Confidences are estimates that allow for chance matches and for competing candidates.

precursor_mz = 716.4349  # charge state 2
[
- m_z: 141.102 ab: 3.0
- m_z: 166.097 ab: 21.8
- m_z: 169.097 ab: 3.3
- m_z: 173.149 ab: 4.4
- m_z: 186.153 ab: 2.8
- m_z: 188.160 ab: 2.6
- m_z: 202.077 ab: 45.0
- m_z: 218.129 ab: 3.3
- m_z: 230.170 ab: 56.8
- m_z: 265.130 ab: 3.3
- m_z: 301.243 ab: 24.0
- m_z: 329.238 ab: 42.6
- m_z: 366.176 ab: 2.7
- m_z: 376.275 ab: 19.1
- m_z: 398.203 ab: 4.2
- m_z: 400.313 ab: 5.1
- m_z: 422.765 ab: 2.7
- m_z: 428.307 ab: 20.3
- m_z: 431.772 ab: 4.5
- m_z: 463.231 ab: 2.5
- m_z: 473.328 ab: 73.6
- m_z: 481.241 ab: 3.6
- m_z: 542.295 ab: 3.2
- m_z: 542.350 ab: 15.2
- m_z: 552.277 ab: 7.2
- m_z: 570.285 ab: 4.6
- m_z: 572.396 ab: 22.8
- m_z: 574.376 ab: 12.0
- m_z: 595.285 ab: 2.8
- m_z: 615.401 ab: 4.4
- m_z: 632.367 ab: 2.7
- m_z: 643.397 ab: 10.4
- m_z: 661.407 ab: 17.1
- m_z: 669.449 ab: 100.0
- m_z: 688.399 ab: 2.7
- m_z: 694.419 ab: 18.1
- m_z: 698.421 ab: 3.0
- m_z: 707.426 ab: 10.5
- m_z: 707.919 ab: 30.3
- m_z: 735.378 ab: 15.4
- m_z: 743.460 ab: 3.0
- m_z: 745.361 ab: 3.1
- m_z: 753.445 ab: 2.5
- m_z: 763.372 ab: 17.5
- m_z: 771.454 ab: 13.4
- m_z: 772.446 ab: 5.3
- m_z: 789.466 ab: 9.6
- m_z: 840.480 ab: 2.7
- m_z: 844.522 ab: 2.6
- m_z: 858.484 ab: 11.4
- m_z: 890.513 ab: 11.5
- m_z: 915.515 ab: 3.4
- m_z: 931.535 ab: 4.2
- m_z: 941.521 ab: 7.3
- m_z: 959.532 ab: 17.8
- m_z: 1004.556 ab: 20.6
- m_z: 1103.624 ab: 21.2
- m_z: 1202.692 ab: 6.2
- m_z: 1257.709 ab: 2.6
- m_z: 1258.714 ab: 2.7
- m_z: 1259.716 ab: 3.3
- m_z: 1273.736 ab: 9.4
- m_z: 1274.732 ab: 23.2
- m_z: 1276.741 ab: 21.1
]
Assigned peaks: y1 +K(tmt) (376.275), y2 +P (473.328), y3 +T (574.376), y4 +S (661.407), y5 +Q (789.466), y6 +T (890.513), y7 +N (1004.556), y8 +V (1103.624), b1 +(tmt)-V (329.238), b2 +V (428.307), b3 +N (542.350), b4 +T (643.397), b5 +Q (771.454), b6 +S (858.484), b7 +T (959.532), y5-NH3 (772.446), b5-H2O (753.445), b6-H2O (840.480), b7-H2O (941.521), a1 (301.243), a2 (400.313), a4 (615.401), a5 (743.460), a7 (931.535), precursor-H2O++ (707.426), precursor-NH3++ (707.919), intact tag (230.170)
Peptide: (tmt)-VVNTQSTPK(tmt)
Chance of being right: 99%
Chemical formula: C57[13C]8H112N14[15N]2O19; Monoisotopic mass: 1430.8499 Da; Explained intensity: 55%; Cleavages seen: 8 of 8; From protein: Sigma-54-dependent Fis family transcriptional regulator (EU348_13635, A0A411DP93); Position in protein: 268-276; Specificity: one end was not made by the enzyme; Residues the ladder does not order: none

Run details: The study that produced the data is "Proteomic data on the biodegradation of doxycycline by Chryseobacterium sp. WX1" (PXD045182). The specimen is from Chryseobacterium sp. P567. Conditions of this sample: strain: WX1; material: cells; time: 24 h; medium: doxycycline degradation medium. Digestion: trypsin. Mass spectrometer: Orbitrap Exploris 480. Fragmentation method: HCD.